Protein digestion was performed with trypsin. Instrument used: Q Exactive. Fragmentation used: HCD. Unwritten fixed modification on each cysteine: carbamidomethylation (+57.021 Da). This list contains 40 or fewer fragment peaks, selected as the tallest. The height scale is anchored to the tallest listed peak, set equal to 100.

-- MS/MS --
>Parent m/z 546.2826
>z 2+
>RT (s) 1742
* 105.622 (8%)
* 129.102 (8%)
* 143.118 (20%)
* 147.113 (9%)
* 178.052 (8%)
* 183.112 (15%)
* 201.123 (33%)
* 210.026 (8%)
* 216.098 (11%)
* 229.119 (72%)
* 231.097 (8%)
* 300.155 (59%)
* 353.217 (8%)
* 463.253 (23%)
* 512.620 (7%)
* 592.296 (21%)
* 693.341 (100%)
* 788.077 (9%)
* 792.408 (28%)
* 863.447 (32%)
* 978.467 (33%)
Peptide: LDAVTETNTK, almost certain, 99%
PTMs: none
Formula: C45H78N12O19
Precursor error: +0.0 ppm
Intensity explained: 84%
Cleavages seen: 7 of 9
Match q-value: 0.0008
Precursor neutral mass: 1090.551 Da
Termini: one end was not made by the enzyme
Residues the ladder does not order: T7-T9
Explained peaks: y1-H2O at 129.10 | y1 at 147.11 | a2 at 201.12 | internal TN at 216.10 | b2 at 229.12 | internal TE at 231.10 | b3 at 300.16 | y4 at 463.25 | y5 at 592.30 | y6 at 693.34 | y7 at 792.41 | y8 at 863.45 | y9 at 978.47